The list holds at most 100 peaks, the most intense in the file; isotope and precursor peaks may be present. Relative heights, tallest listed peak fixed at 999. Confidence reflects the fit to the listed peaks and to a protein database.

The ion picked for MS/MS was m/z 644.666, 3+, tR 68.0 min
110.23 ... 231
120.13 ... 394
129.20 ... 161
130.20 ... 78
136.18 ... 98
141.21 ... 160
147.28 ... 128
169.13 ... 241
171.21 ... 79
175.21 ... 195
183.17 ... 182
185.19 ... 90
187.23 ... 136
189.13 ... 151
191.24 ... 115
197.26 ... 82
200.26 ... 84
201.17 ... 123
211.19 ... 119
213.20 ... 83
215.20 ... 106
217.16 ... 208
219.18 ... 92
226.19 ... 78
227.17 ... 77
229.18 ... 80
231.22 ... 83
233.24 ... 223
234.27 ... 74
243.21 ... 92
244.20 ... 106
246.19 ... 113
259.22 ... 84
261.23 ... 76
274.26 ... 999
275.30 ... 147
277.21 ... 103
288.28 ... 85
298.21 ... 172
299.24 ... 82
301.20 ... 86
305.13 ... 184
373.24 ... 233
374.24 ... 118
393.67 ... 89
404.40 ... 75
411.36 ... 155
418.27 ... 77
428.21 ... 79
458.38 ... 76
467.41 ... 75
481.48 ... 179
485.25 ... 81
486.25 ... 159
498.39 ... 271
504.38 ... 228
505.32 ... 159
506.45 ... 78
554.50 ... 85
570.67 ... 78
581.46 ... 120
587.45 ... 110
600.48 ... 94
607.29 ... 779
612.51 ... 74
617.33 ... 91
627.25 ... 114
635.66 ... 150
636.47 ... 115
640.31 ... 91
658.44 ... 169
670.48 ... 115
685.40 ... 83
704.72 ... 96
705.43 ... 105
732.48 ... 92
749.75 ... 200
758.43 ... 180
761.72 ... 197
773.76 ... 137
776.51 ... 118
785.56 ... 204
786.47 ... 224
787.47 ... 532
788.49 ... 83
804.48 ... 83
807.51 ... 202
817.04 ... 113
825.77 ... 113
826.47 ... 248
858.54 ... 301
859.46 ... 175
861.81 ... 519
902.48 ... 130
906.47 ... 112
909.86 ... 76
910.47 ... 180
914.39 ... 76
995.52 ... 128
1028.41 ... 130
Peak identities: 175.21 (y1); 274.26 (y2); 486.25 (y4); 587.45 (y5); 658.44 (y6); 787.47 (y7); 858.54 (y8); 995.52 (y9); 498.39 (y9(2+)); 761.72 (y14(2+)); 861.81 (y16(2+)); 909.86 (y17(2+)); 607.29 (y17(3+)); 211.19 (b2); 411.36 (b4); 183.17 (a2); 110.23 (imm H); 788.49 (y7 iso1); 859.46 (y8 iso1)
Peptide: IPAELNDALHAEATPDVR
How sure: very high
Intensity explained: 35%
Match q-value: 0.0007
Precursor neutral mass: 1930.976 Da
Order not fixed by the main ion series: A3-E4, L5-L9, P15-D16

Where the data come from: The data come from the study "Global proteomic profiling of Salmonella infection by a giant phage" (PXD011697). This one is from Salmonella phage SPN3US. Sample conditions: material: cells; medium: M9CA medium with glucose. Digestion protease: trypsin. Acquired on Orbitrap Fusion Lumos. Fragment tolerance: 0.5 m/z.